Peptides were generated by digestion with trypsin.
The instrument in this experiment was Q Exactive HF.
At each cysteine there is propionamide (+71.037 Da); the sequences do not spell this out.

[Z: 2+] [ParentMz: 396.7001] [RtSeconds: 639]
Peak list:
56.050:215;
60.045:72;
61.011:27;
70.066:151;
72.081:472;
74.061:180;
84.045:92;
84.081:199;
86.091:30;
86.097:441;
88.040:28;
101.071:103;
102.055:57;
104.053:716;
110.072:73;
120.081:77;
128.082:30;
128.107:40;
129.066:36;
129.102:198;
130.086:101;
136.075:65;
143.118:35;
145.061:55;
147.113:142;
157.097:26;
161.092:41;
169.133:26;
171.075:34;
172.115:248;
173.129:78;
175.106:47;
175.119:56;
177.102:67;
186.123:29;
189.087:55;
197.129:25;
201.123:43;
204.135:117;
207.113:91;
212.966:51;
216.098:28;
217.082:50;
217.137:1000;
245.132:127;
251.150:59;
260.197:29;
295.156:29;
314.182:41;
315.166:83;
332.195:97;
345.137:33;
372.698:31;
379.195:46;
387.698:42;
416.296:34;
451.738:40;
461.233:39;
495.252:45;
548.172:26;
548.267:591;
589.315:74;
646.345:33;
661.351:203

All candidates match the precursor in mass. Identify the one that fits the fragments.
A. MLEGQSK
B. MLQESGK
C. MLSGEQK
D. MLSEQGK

Candidate D. How many b and y ions match? 4 for A, 5 for B, 5 for C and 7 for D.

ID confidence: 0.99
Matched peaks:
60.045: imm(S)
84.045: imm(E-H2O)
84.081: imm(K-NH3)
86.097: imm(L/I)
101.071: imm(Q)
102.055: imm(E)
104.053: imm(M)
129.102: y1-H2O
130.086: y1-NH3
147.113: y1
173.129: int(LS-CO)
186.123: y2-H2O
189.087: int(SE-CO)
201.123: int(LS)
204.135: y2
217.082: int(SE)
217.137: a2
245.132: b2
314.182: y3-H2O
315.166: y3-NH3
332.195: y3
387.698: parent-H2O^2
461.233: y4
548.267: y5
661.351: y6